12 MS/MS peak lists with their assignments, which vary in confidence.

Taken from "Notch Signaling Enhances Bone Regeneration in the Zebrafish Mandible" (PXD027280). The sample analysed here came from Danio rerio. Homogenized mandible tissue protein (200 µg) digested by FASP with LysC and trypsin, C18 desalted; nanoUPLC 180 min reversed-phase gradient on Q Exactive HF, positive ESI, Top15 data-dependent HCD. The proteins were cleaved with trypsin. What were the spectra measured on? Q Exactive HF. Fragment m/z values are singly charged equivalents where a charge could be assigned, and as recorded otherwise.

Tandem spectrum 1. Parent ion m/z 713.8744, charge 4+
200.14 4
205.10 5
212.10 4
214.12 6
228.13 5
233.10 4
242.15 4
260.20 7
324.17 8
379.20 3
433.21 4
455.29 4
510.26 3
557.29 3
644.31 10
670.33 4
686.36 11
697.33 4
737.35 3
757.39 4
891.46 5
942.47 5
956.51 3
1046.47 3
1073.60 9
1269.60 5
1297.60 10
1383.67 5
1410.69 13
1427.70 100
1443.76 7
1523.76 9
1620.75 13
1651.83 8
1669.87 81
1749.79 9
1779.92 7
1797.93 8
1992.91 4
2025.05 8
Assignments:
1669.87	y13
644.31	b6
1797.93	y14
2025.05	y16
260.20	y2
1779.92	b16
1443.76	y11
942.47	b9
205.10	a2
757.39	b7
233.10	b2
433.21	b4
557.29	y13+++
Proposed sequence: MTISPNLANLQPEALWYRDEHLLK
Reliability: 0.90
Modified residues: none
Monoisotopic mass: 2851.4691 Da
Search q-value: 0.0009
From protein: Myomesin-2 isoform X1 (myom2b, A0AC58H3X5)
Residues: 258-281
Measured neutral mass: 2851.468 Da
Stretches of unproven order: M1-T2, I3-S4, P5-N6, P12-E13, A14-W16, Y17-L22, L23-K24

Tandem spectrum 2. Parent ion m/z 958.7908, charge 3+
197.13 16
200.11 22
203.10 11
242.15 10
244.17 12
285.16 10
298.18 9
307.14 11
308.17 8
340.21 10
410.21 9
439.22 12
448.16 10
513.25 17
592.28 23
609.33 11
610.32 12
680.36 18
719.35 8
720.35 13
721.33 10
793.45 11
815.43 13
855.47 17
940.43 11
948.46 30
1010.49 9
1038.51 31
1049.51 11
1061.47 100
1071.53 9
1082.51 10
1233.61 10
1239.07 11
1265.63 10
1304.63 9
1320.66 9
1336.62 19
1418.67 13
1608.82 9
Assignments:
1038.51	y9
1336.62	y24++
680.36	y6
439.22	y3
793.45	y7
203.10	b2
609.33	y5
1265.63	y11
242.15	LAG internal
1304.63	y24-CH4SO++
298.18	TPV internal
Proposed sequence: TTPVTVGYHC[Carbamidomethyl]M[Oxidation]STASNLNMLAGIYEK
Reliability: 0.55
Other candidates: TTPVTVGYHC[Carbamidomethyl]MSTASNLNM[Oxidation]LAGIYEK (prob. 0.30)
Too few site-determining ions to place the modification firmly.
From protein: Vitellogenin 2 (vtg2, Q1MTC4)
Residues: 1585-1610
Measured neutral mass: 2873.351 Da

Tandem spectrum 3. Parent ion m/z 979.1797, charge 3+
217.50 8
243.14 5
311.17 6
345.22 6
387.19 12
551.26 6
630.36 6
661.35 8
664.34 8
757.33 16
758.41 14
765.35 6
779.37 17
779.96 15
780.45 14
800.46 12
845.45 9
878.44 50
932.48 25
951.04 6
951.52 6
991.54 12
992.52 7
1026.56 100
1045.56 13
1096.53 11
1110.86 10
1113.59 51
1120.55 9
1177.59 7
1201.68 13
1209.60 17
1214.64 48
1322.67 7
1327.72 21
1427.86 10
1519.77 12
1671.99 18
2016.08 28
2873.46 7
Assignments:
1026.56	y10
1113.59	y11
1214.64	y12
1327.72	y13
1209.60	b12
757.33	b8
387.19	b4
1519.77	b15-H2O
800.46	y8
345.22	y3
630.36	y6
243.14	EI internal
Proposed sequence: ASLDPGSEPEIIINTALTSPEGLAVDVAR
Reliability: 0.90
Modified residues: none
Monoisotopic mass: 2934.5186 Da
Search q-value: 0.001
From protein: Nidogen-2 isoform X1 (nid2a, A0A8M2BH70)
Residues: 1603-1631
Measured neutral mass: 2934.517 Da
Stretches of unproven order: A1-D4, P5-E8, P9-I12, I13-A16, P20-E21, G22-L23, A24-D26, V27-R29

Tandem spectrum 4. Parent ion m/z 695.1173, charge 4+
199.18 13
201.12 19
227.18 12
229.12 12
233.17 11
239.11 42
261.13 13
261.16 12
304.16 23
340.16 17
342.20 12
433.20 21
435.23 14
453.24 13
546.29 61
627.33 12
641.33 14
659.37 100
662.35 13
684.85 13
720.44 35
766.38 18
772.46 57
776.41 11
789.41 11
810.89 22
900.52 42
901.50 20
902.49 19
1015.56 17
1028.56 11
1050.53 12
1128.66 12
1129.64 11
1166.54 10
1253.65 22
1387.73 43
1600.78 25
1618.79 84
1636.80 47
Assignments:
659.37	y5
1618.79	b15-H2O
546.29	y4
772.46	y6
1636.80	b15
239.11	b2
900.52	y7
304.16	y2
433.20	y3
201.12	SL internal
766.38	b14-H2O++
340.16	b3
641.33	b12-H2O++
435.23	b4-H2O
453.24	b4
684.85	b13-H2O++
199.18	LL-CO internal
229.12	EV internal
227.18	LL internal
1028.56	y8
Proposed sequence: THTLPAEVEHLASYSLQQLLLEER
Reliability: 0.90
Modified residues: none
Monoisotopic mass: 2776.4396 Da
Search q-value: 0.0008
From protein: Poly [ADP-ribose] polymerase (parp4, A0A8M6Z886)
Residues: 241-264
Measured neutral mass: 2776.440 Da
Stretches of unproven order: T1-H2, P5-S15, E23-R24

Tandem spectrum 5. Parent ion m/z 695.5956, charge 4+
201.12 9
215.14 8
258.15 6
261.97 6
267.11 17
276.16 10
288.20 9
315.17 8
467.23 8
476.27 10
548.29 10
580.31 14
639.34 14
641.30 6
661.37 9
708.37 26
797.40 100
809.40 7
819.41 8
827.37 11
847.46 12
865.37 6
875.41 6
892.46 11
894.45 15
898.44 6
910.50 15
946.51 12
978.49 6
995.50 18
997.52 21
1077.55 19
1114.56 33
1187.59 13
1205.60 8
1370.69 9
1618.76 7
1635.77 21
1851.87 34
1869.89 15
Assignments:
797.40	y7
1851.87	b17-H2O
708.37	b6
1635.77	b15
997.52	y9
995.50	b8
267.11	b2
1869.89	b17
910.50	y8
894.45	b7
639.34	y5
580.31	b5
276.16	y2
476.27	y4
201.12	VT internal
467.23	b4
215.14	TL internal
1618.76	b15-NH3
809.40	b15-H2O++
258.15	y2-H2O
Proposed sequence: HEVTLQWTKPEGDGGFSITGYTVEK
Reliability: 0.99
Modified residues: none
Monoisotopic mass: 2778.3501 Da
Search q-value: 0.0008
From protein: Titin isoform X1 (ttn.2, A0AC58GHF7)
Residues: 20070-20094
Measured neutral mass: 2778.353 Da
Stretches of unproven order: H1-E2, V3-T4, K9-G15, T19-G20, T22-V23, E24-K25

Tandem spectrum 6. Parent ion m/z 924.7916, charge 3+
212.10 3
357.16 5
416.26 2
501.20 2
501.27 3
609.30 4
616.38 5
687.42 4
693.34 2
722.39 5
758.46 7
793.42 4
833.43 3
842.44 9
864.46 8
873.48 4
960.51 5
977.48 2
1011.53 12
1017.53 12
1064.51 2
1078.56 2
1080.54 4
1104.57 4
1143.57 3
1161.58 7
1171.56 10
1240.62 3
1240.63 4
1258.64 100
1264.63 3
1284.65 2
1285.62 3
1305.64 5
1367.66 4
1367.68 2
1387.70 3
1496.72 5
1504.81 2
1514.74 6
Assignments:
1258.64	y13
1011.53	b10
1017.53	y10
1171.56	b11
864.46	b9
758.46	y7
1161.58	y12
1514.74	b14
1496.72	b14-H2O
960.51	y9
722.39	b7
616.38	y5
873.48	y8
1104.57	y11
1240.63	y13-H2O
609.30	b6
687.42	y6
793.42	b8
1387.70	y14
1143.57	y12-H2O
1285.62	y25-H2O++
1284.65	b12
501.20	PGSGSD internal
1367.68	b13-H2O
416.26	y3
693.34	b13++
Proposed sequence: LATGEHIAAFC[Carbamidomethyl]LTEPGSGSDAASIQLR
Reliability: 0.99
Modified residues: carbamidomethylation on C11
Monoisotopic mass: 2771.3548 Da
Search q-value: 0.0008
From protein: Complex I assembly factor ACAD9, mitochondrial (acad9, Q1ED16)
Residues: 179-205
Measured neutral mass: 2771.353 Da
Stretches of unproven order: L1-H6, S23-I24, Q25-R27

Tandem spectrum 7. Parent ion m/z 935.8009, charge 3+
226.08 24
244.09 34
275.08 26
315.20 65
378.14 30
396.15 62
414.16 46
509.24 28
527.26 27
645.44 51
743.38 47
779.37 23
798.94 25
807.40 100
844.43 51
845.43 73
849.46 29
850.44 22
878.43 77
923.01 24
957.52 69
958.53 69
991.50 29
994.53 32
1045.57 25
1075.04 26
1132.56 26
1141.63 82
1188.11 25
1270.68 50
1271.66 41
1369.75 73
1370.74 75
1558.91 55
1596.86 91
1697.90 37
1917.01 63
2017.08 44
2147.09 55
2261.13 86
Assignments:
1596.86	y16
2261.13	y22
1141.63	y11
1369.75	y13
958.53	y19++
957.52	y9
315.20	y3
2147.09	y21
844.43	y8
1270.68	y12
743.38	y7
414.16	b4-H2O
1697.90	y17
244.09	b2
849.46	y17++
275.08	NC[Carbamidomethyl] internal
798.94	y16++
226.08	b2-H2O
923.01	y18++
Proposed sequence: ENSTLNC[Carbamidomethyl]AAFTGGIVEAILTHSGFPAK
Reliability: 0.99
Modified residues: carbamidomethylation on C7
Monoisotopic mass: 2804.3803 Da
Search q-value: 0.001
From protein: Trafficking protein particle complex subunit 5 (trappc5, Q6DGL5)
Residues: 133-159
Measured neutral mass: 2804.381 Da
Stretches of unproven order: E1-N2, S3-L5, C7-A8, G12-I14, A17-I18, H21-F24, P25-K27

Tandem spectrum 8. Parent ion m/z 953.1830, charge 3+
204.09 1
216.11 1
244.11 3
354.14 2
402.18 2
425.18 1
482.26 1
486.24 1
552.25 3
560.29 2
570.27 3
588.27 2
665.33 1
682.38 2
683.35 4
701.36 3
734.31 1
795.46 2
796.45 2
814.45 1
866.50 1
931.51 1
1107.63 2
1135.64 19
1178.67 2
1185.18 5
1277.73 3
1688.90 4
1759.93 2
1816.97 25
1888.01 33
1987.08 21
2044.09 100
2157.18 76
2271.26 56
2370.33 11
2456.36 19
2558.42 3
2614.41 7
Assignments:
2044.09	y20
2157.18	y21
1888.01	y18
1816.97	y17
1987.08	y19
1135.64	y22++
2456.36	y24
2614.41	y26
1185.18	y23++
1688.90	y15
683.35	b7-H2O
570.27	b6-H2O
701.36	b7
244.11	b2
1759.93	y16
402.18	b4
796.45	b8-H2O
588.27	b6
560.29	a6
814.45	b8
216.11	a2
Proposed sequence: GWGTSVIIGVAGAGQEISTRPFQLVTGR
Reliability: 0.90
Modified residues: none
Monoisotopic mass: 2856.5246 Da
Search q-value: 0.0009
From protein: S-(hydroxymethyl)glutathione dehydrogenase (adh5, Q6NXA6)
Residues: 287-314
Measured neutral mass: 2856.527 Da
Stretches of unproven order: G1-W2, G3-T4, G14-R28

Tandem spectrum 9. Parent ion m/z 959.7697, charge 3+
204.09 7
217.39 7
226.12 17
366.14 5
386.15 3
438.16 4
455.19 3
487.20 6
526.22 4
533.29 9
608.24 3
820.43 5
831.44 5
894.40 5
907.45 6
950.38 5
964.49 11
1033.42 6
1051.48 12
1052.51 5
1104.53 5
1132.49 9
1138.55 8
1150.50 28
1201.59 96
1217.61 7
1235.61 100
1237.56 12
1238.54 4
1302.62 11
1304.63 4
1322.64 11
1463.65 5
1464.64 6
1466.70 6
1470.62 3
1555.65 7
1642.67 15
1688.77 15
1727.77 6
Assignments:
1235.61	y13
1150.50	b10
1642.67	b16
1322.64	y14
964.49	y10
533.29	y5
1132.49	b10-H2O
1138.55	y12
1555.65	b15
1217.61	y13-H2O
1727.77	y19
1466.70	y16
1033.42	b9-H2O
820.43	y8
950.38	b8
1304.63	y14-H2O
526.22	b9++
Proposed sequence: RLSEC[Carbamidomethyl]SGC[Carbamidomethyl]TVSSSGSSPSSGSSSIGETVK
Reliability: 0.90
Modified residues: carbamidomethylation on C5 and carbamidomethylation on C8
Monoisotopic mass: 2876.2764 Da
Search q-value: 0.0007
From protein: EMILIN-1b precursor (emilin1b, A0A8M1NAR4)
Residues: 477-505
Measured neutral mass: 2876.287 Da
Stretches of unproven order: R1-C8, G14-S15, G20-S21, S22-I24, G25-K29

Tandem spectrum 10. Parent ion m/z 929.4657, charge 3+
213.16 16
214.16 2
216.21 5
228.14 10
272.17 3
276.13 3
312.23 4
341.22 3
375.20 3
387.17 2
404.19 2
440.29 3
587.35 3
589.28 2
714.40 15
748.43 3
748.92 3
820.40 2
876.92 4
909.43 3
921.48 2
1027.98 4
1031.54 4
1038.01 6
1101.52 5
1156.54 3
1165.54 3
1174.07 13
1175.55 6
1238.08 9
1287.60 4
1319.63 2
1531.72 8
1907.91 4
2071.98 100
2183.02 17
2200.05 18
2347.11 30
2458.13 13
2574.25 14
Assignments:
2071.98	y19
2347.11	y21
2200.05	y20
2183.02	y20-NH3
213.16	b2
714.40	y6
2574.25	y23
2458.13	y22-NH3
1174.07	y21++
228.14	VQ internal
1238.08	y22++
1531.72	y13
1287.60	y23++
1027.98	y19-NH3++
312.23	b3
276.13	QF internal
587.35	b5
272.17	y2
440.29	b4
341.22	IVQ internal
1165.54	y21-NH3++
375.20	VQF internal
404.19	QFQ internal
Proposed sequence: VIVQFQPSAVADEWGTTQDGQTRPR
Reliability: 0.90
Modified residues: none
Monoisotopic mass: 2785.3784 Da
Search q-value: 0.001
From protein: SEC23-interacting protein isoform X1 (sec23ip, A0AC58H162)
Residues: 151-175
Measured neutral mass: 2785.375 Da
Stretches of unproven order: V1-I2, P7-D12, E13-D19, G20-R23, P24-R25

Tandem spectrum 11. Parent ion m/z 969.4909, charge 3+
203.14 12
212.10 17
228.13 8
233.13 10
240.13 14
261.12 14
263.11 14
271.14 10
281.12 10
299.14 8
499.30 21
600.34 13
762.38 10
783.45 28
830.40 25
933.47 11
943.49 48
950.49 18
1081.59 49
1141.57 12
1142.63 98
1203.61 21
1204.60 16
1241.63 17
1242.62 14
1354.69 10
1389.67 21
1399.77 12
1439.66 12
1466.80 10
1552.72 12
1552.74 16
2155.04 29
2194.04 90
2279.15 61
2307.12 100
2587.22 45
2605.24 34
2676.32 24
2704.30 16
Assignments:
2307.12	b18
2194.04	b17
1081.59	y10
943.49	b8
2587.22	b21-H2O
2605.24	b21
830.40	b7
2676.32	a22
1203.61	b10
1389.67	b11
212.10	PN internal
1241.63	y11
1552.74	b12
2704.30	b22
261.12	PY internal
600.34	y6
203.14	y2
281.12	PNS-H2O internal
233.13	PY-CO internal
299.14	PNS internal
Proposed sequence: SRNETLELPYWYLC[Carbamidomethyl]PDRIPNSVAI
Reliability: 0.90
Modified residues: carbamidomethylation on C14
Monoisotopic mass: 2905.4433 Da
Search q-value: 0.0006
From protein: Arachidonate 5-lipoxygenase b, tandem duplicate 2 isoform X1 (alox5b.2, A0AC58HBK0)
Residues: 666-689
Measured neutral mass: 2905.451 Da
Stretches of unproven order: S1-E7, P9-Y10, P15-R17, P19-S21, A23-I24

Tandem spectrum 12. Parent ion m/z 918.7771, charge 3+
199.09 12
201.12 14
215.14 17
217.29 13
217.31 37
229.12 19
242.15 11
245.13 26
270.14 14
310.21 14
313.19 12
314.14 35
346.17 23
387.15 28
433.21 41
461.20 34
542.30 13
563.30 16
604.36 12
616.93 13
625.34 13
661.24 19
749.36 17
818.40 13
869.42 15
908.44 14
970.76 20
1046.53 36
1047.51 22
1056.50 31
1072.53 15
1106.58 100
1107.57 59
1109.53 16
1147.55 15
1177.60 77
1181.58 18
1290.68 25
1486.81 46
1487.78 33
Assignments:
1106.58	y10
1177.60	y11
1486.81	y14
461.20	FPTD internal
387.15	VDDG internal
1290.68	y12
346.17	a3
661.24	b6
749.36	y7
563.30	y5
310.21	PVI internal
Proposed sequence: [Gln->pyro-Glu]-QYVDDGFPTDFPVIAPFLADIDTSK
Reliability: 0.90
Modified residues: cyclisation to pyroglutamate on the N-terminus
Monoisotopic mass: 2753.3112 Da
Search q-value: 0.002
From protein: Nidogen-2 isoform X1 (nid2a, A0A8M2BH70)
Residues: 98-122
Measured neutral mass: 2753.309 Da
Stretches of unproven order: Q1-G6, F7-F11, P12-V13, P16-L18, A19-D20, I21-K25